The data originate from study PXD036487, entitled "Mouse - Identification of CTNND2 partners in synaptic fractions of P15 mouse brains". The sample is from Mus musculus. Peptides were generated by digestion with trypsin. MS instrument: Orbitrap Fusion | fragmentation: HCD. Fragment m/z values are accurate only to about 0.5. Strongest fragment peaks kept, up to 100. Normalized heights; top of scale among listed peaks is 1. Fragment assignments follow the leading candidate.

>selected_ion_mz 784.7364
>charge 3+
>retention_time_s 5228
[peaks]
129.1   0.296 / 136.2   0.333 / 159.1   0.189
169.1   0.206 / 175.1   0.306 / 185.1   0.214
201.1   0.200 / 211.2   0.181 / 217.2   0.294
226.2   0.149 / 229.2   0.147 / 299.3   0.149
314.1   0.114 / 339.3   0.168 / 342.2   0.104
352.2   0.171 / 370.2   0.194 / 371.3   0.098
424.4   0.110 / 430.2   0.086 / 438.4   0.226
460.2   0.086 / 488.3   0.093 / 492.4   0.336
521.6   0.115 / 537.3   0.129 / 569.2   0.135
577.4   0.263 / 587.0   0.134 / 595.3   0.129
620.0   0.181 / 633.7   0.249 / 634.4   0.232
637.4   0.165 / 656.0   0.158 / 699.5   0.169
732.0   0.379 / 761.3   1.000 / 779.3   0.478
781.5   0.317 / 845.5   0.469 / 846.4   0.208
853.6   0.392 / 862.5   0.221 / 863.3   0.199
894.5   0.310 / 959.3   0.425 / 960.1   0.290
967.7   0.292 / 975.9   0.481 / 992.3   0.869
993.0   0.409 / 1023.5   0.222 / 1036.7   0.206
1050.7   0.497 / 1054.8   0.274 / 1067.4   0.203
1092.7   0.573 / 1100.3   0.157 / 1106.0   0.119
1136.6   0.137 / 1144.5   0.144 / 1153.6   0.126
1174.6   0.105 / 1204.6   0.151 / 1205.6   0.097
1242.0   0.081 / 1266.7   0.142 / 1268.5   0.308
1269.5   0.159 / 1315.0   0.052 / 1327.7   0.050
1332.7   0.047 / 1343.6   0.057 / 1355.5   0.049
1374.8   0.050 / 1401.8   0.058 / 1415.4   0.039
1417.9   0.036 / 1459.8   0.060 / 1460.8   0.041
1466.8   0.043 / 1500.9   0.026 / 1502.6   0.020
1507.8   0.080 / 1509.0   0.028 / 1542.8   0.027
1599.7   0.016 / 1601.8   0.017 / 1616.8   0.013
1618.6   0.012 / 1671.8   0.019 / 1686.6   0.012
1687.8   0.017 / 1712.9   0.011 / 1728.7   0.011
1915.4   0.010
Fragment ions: 175.1 [y1 +R], 460.2 [y4 +TLA], 894.5 [y8], 1023.5 [y9 +E], 1136.6 [y10 +L], 637.4 [y11++ +H], 1401.8 [y12 +Q], 1500.9 [y13 +V], 992.3 [y19++], 1092.7 [y22++ +GGS], 761.3 [y23+++ +P], 169.1 [b2 +AP], 226.2 [b3 +G], 370.2 [b5 +GS], 229.2 [y2-NH3], 862.5 [y16-H2O++], 352.2 [b5-H2O], 342.2 [y3-NH3 or a5], 136.2 [immonium Y]
Hits:
- APGGSPGSAGLVQHLEEYAATLAR [0.90]
Modifications: none | Chemical formula: C102H162N30O34 | Calculated monoisotopic mass: 2351.1870 Da | Protein match: Cadherin EGF LAG seven-pass G-type receptor 3 (Celsr3, Q91ZI0) | Protein positions: 2273-2296 | Taxon: Mus musculus | Stretches of unproven order: G4-S5, P6-L11, E17-A20, T21-A23